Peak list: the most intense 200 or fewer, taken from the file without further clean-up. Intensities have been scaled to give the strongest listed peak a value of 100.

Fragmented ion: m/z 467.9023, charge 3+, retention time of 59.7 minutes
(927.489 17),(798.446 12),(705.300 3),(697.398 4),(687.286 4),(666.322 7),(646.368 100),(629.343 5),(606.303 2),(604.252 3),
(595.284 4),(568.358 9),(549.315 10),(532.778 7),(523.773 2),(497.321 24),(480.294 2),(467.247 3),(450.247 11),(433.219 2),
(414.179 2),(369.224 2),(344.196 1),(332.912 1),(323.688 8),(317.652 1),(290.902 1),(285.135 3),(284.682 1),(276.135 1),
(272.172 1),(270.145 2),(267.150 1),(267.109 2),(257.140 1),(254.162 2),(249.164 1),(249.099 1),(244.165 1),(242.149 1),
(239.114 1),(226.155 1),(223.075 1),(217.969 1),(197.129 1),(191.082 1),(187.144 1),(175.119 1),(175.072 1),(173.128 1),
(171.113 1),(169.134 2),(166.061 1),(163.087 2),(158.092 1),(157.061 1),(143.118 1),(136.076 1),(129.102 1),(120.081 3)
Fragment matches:
* 244.165 = y2
* 497.321 = y4
* 249.164 = y4(2+)
* 568.358 = y5
* 284.682 = y5(2+)
* 697.398 = y6
* 798.446 = y7
* 927.489 = y8
* 532.778 = y9(2+)
* 191.082 = b1
* 604.252 = b4
* 705.300 = b5
* 129.102 = y1-H2O
* 226.155 = y2-H2O
* 480.294 = y4-NH3
* 523.773 = y9-H2O(2+)
* 687.286 = b5-H2O
* 163.087 = a1
* 414.179 = FHE internal
* 120.081 = F immonium
Possible sequences:
#1 (+43.01)-FFHETEAPRPK [85%]
Chemical formula: C64H92N18O18 | Theoretical neutral mass: 1400.6837 Da | Mass error: +1.0 ppm | Share of listed intensity explained: 36% | Bond coverage: 8 of 10 | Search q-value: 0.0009 | Protein match: NADH dehydrogenase [ubiquinone] 1 alpha subcomplex subunit 6 (NDUFA6, P56556) | Location: 106-116 | Protein's organism: Homo sapiens | Stretches of unproven order: P8-R9, P10-K11

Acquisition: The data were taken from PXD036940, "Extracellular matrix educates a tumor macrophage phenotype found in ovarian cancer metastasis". Organism: Homo sapiens. Experimental condition: clinical group: ovarian cancer metastasis; extract: ECM enrichment, urea solubilization, trypsin digest. Peptides were produced with trypsin as the protease. Instrument: Q Exactive.